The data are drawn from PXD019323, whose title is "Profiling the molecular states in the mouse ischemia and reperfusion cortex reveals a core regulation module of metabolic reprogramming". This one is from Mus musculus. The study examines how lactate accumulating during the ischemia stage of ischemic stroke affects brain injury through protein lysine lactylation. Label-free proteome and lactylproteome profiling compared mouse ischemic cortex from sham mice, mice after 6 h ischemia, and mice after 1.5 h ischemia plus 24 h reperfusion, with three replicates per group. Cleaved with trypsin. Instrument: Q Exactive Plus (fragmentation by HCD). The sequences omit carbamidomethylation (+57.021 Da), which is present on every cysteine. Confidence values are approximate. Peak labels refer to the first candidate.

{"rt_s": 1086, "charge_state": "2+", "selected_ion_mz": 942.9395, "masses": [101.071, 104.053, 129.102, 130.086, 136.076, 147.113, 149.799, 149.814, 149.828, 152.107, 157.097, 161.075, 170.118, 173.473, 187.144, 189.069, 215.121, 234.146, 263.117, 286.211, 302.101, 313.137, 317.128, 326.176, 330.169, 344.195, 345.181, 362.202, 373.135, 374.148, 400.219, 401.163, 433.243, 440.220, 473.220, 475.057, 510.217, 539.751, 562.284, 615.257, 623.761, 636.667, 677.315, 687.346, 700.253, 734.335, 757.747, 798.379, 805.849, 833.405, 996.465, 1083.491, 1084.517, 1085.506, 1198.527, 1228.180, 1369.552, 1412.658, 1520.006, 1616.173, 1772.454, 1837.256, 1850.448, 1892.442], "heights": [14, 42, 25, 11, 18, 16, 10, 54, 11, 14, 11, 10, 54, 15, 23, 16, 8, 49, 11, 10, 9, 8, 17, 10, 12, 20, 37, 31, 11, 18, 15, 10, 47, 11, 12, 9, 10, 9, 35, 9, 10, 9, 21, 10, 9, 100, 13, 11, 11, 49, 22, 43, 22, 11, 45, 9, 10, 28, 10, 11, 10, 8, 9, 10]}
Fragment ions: 147.113 y1 +K | 234.146 y2 +S | 362.202 y3 +Q | 433.243 y4 +A | 562.284 y5 +E | 677.315 y6 +D | 734.335 y7 +G | 833.405 y8 +V | 996.465 y9 +Y | 1083.491 y10 +S | 1198.527 y11 +D | 1412.658 y12 +K[hydroxyisobutyryl] | 157.097 b2 +VG | 473.220 b5 +MGQ | 687.346 b6 +K[hydroxyisobutyryl] | 130.086 y1-NH3 | 344.195 y3-H2O | 345.181 y3-NH3 | 129.102 a2 | 161.075 internal GM-CO | 189.069 internal GM | 302.101 internal GDE | 317.128 internal MGQ | 330.169 internal K[hydroxyisobutyryl]D | 373.135 internal GDEA | 374.148 internal GMGQ | 400.219 internal GQK[hydroxyisobutyryl] | 101.071 immonium Q | 104.053 immonium M | 136.076 immonium Y
Best hit: VGMGQK[hydroxyisobutyryl]DSYVGDEAQSK [0.90]
Mods: hydroxyisobutyrylation on K6
Formula: C78H125N21O31S
Calculated monoisotopic mass: 1883.8571 Da
Mass error: +3.9 ppm
Intensity explained: 63%
Bond coverage: 13 of 16
Precursor neutral mass: 1883.864 Da
Termini: one end was not made by the enzyme